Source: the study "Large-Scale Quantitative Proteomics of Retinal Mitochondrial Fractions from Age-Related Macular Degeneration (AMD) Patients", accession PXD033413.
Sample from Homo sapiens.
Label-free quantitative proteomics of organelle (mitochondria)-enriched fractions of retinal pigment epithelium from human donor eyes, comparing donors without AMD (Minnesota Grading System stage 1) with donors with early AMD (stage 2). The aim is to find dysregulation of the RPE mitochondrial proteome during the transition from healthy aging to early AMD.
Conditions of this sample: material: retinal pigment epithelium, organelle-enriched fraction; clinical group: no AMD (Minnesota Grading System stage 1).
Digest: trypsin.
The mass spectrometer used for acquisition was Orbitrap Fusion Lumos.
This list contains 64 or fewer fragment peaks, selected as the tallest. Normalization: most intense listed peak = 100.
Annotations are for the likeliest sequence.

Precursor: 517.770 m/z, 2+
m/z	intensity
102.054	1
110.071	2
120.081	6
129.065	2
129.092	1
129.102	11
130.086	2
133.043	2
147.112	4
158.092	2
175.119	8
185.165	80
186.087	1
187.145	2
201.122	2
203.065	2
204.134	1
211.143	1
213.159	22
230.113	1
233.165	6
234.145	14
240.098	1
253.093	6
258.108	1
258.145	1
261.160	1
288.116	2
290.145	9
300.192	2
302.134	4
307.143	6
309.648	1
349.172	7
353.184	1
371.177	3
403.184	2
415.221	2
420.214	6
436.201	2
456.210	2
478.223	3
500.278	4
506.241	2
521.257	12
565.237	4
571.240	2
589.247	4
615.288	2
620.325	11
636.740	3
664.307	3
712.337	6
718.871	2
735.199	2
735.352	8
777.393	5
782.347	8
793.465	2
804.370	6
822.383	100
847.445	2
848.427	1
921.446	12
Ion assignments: 147.112 is y1 +K | 234.145 is y2 +S | 349.172 is y3 +D | 521.257 is y5 +TA | 620.325 is y6 +V | 735.352 is y7 +D | 822.383 is y8 +S | 921.446 is y9 +V | 213.159 is b2 +LV | 300.192 is b3 +S | 415.221 is b4 +D | 129.102 is y1-H2O | 130.086 is y1-NH3 | 403.184 is y4-NH3 | 804.370 is y8-H2O | 185.165 is a2 | 201.122 is VT internal | 203.065 is SD internal | 302.134 is VSD internal
Proposed sequence: LVSDVTADSK [confident, 99%]
Calculated mass: 1033.5292 Da | Taxon: Homo sapiens | Order taken from the database: T6-A7